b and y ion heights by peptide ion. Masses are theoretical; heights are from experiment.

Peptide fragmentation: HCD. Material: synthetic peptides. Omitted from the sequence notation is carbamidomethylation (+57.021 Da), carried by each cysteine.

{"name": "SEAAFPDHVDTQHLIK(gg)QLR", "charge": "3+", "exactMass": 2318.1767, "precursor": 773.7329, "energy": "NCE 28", "msms": [[175.119, 5, "y1"], [217.082, 29, "b2"], [288.119, 35, "b3"], [288.203, 1, "y2"], [359.156, 23, "b4"], [416.262, 2, "y3"], [506.225, 5, "b5"], [511.317, 7, "y7^2"], [625.870, 4, "y9^2"], [658.399, 10, "y4"], [718.304, 5, "b7"], [732.918, 4, "y11^2"], [771.484, 15, "y5"], [774.857, 8, "b14^2"], [801.447, 21, "y12^2"], [831.400, 2, "b15^2"], [858.961, 8, "y13^2"], [884.568, 12, "y6"], [907.487, 100, "y14^2"], [981.021, 26, "y15^2"], [1016.540, 14, "y16^2"], [1021.627, 7, "y7"], [1052.058, 16, "y17^2"], [1069.458, 2, "b10"], [1250.733, 3, "y9"], [1298.565, 2, "b12"], [1365.760, 7, "y10"], [1464.828, 3, "y11"]]}

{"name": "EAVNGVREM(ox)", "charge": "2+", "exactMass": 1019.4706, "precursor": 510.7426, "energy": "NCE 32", "msms": [[166.053, 20, "y1"], [201.087, 100, "b2"], [295.096, 2, "y2"], [300.155, 7, "b3"], [304.147, 3, "y5^2"], [428.220, 4, "b8^2"], [451.197, 40, "y3"], [550.265, 29, "y4"], [607.287, 65, "y5"], [820.398, 2, "y7"], [855.432, 3, "b8"]]}

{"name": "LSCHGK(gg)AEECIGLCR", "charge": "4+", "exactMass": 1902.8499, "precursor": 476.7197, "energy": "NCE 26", "msms": [[175.119, 4, "y1"], [201.123, 3, "b2"], [224.620, 1, "y3^2"], [253.131, 4, "y4^2"], [309.673, 2, "y5^2"], [335.150, 12, "y2"], [376.170, 3, "b9^3"], [389.689, 2, "y6^2"], [429.513, 5, "b10^3"], [448.234, 15, "y3"], [498.213, 2, "b4"], [499.230, 5, "b8^2"], [505.255, 100, "y4"], [555.234, 2, "b5"], [563.751, 14, "b9^2"], [597.596, 4, "y14^3"], [618.339, 12, "y5"], [643.766, 41, "b10^2"], [700.308, 3, "b11^2"], [728.819, 3, "b12^2"], [778.370, 1, "y6"], [797.372, 2, "b6"], [868.409, 2, "b7"], [997.452, 1, "b8"]]}

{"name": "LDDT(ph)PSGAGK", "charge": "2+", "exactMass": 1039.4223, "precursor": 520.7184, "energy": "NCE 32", "msms": [[147.113, 10, "y1"], [204.134, 15, "y2"], [229.118, 50, "b2"], [275.171, 5, "y3"], [332.193, 18, "y4"], [344.145, 12, "b3"], [406.663, 3, "y8^2"], [419.225, 12, "y5"], [464.176, 4, "y9^2"], [516.278, 100, "y6"], [697.292, 8, "y7"], [812.319, 34, "y8"], [927.346, 56, "y9"]]}